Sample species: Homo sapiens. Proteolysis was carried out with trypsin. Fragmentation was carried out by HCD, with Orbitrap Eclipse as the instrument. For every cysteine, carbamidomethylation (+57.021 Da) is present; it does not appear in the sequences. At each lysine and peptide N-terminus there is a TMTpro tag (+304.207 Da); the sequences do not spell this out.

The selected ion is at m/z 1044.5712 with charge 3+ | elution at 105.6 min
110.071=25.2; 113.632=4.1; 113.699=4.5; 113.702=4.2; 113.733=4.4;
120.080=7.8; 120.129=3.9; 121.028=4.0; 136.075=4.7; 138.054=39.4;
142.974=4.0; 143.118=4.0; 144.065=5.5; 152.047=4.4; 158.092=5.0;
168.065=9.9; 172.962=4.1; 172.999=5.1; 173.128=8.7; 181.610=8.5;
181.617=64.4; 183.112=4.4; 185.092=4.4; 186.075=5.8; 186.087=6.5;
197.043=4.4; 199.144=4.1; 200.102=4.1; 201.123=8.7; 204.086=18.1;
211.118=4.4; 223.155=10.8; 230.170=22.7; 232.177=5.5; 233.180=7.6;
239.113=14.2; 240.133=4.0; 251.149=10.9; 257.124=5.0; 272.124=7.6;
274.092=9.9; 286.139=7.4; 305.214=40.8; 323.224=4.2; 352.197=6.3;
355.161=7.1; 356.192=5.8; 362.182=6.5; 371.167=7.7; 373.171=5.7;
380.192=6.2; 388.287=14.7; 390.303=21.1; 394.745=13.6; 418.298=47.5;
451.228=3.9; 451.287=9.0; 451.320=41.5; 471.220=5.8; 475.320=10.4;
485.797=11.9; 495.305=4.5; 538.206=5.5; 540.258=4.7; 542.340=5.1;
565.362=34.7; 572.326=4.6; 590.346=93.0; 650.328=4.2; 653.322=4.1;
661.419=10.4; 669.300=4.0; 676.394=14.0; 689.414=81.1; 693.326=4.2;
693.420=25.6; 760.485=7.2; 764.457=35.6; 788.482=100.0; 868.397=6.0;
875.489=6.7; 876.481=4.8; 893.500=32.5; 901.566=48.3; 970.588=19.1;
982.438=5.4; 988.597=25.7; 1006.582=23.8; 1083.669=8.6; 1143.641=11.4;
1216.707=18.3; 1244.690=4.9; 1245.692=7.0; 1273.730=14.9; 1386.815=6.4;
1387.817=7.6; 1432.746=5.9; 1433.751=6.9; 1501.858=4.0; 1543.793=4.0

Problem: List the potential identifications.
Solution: IGDVVLSIDGINAQGMTHLEAQNK (confidence 99%)

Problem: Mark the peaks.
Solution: 451.32 (y1), 565.36 (y2), 693.42 (y3), 764.46 (y4), 893.50 (y5), 1006.58 (y6), 1143.64 (y7), 572.33 (y7²⁺), 1244.69 (y8), 1432.75 (y10), 418.30 (b1), 475.32 (b2), 590.35 (b3), 689.41 (b4), 788.48 (b5), 901.57 (b6), 988.60 (b7), 1216.71 (b9), 1273.73 (b10), 1386.82 (b11), 676.39 (y3-NH3), 875.49 (y5-H2O), 876.48 (y5-NH3), 1543.79 (y11-NH3), 970.59 (b7-H2O), 1083.67 (b8-H2O), 390.30 (a1), 661.42 (a4), 760.49 (a5), 158.09 (internal NA-CO), 173.13 (internal LS-CO), 183.11 (internal LS-H2O), 186.09 (internal NA), 199.14 (internal VV), 200.10 (internal AQ), 201.12 (internal LS), 211.12 (internal TH-CO), 223.16 (internal HL-CO), 239.11 (internal TH), 251.15 (internal HL), 257.12 (internal AQG), 272.12 (internal GDV), 286.14 (internal IDG), 352.20 (internal THL), 356.19 (internal GINA), 362.18 (internal HLE-H2O), 371.17 (internal NAQG), 373.17 (internal SIDG), 380.19 (internal HLE), 451.23 (internal HLEA), 110.07 (immonium H), 305.21 (intact tag), 1245.69 (y8 M+1), 1387.82 (b11 M+1), 1433.75 (y10 M+1)

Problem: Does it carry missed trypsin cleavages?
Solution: No missed cleavages.

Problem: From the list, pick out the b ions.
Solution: b1, b2, b3, b4, b5, b6, b7, b9, b10 and b11.

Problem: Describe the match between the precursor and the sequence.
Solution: m/z (calc) = 1044.5720; error = -0.8 ppm.